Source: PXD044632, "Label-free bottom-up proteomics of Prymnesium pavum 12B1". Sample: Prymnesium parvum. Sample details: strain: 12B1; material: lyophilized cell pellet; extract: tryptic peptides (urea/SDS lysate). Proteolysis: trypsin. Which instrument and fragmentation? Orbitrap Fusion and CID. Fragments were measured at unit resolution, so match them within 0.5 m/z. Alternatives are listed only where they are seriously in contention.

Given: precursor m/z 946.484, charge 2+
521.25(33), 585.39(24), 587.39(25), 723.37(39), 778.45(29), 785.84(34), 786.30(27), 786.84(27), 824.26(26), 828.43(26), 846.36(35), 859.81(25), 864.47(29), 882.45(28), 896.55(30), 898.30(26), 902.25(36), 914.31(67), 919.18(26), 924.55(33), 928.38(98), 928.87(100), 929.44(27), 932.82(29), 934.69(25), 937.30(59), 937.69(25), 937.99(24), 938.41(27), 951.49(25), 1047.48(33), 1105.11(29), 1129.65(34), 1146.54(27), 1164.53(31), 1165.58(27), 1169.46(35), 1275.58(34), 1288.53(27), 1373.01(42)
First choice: LAVQGGSN[Deamidated]GGLLTGNMFVR
Est. probability: 55%
Other possibilities: LAVQ[Deamidated]GGSNGGLLTGNMFVR (5%)
Too few site-determining ions to place the modification firmly.
Observed mass: 1890.953 Da
Explained peaks for the leading candidate:
521.25(33) [?], 585.39(24) [a(7)+], 587.39(25) [?], 723.37(39) [y(6)+], 778.45(29) [?], 785.84(34) [?], 786.30(27) [?], 786.84(27) [?], 824.26(26) [y(7)+], 828.43(26) [?], 846.36(35) [?], 859.81(25) [?], 864.47(29) [?], 882.45(28) [?], 896.55(30) [?], 898.30(26) [?], 902.25(36) [?], 914.31(67) [?], 919.18(26) [?], 924.55(33) [?], 928.38(98) [?], 928.87(100) [?], 929.44(27) [?], 932.82(29) [?], 934.69(25) [?], 937.30(59) [?], 937.69(25) [prec-H2O++], 937.99(24) [?], 938.41(27) [?], 951.49(25) [?], 1047.48(33) [?], 1105.11(29) [?], 1129.65(34) [?], 1146.54(27) [y(11)-H2O+], 1164.53(31) [y(11)+], 1165.58(27) [y(11)+ iso1], 1169.46(35) [b(13)+], 1275.58(34) [?], 1288.53(27) [?], 1373.01(42) [?]